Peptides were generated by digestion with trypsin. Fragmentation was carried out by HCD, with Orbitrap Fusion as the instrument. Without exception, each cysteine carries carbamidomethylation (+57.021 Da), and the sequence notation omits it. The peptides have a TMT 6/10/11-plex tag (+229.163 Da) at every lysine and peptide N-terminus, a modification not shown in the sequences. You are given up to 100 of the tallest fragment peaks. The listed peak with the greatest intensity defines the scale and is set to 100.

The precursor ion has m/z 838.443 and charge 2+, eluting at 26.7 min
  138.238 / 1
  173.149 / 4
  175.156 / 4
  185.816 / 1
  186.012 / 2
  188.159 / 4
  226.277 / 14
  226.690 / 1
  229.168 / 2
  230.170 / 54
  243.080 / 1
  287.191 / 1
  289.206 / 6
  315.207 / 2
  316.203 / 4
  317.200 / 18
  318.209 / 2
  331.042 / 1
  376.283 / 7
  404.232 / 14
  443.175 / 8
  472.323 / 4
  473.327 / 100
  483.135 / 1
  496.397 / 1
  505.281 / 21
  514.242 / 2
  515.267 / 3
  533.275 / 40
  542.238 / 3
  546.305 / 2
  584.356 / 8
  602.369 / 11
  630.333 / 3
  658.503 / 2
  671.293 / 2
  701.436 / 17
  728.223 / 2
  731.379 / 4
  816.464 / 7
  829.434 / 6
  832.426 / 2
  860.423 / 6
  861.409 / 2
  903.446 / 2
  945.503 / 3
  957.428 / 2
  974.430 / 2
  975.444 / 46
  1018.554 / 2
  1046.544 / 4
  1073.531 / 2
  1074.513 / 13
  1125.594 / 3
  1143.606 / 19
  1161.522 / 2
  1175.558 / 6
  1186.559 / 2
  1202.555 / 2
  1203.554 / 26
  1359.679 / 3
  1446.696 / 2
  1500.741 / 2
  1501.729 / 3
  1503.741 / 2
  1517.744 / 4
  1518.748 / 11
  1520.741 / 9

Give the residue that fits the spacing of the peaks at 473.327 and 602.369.
Taking the difference yields 129.042, in agreement with glutamate (E), residue mass 129.043.

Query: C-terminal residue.
K = lysine.

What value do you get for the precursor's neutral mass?
1674.871 Da, from (m/z − 1.00728) × 2.

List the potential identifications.
SSEPTEDVEPK
Probability correct: 99%
Close rivals: none

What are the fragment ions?
y2 (473.327); tag ion (230.170); b7 (975.444); b3 (533.275); b9 (1203.554); a3 (505.281); y8 (1143.606); b1 (317.200); y4 (701.436); b2 (404.232); b8 (1074.513); y3 (602.369); y3-18 (584.356); internal PTED (443.175); y5 (816.464); a9 (1175.558); b6 (860.423); a1 (289.206); precursor-18(2+) (829.434); y7 (1046.544); b5 (731.379); b4 (630.333); y10 (1359.679); y6 (945.503); y8-18 (1125.594); b3-18 (515.267); a6 (832.426); b7-18 (957.428)

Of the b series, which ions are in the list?
b1, b2, b3, b4, b5, b6, b7, b8 and b9.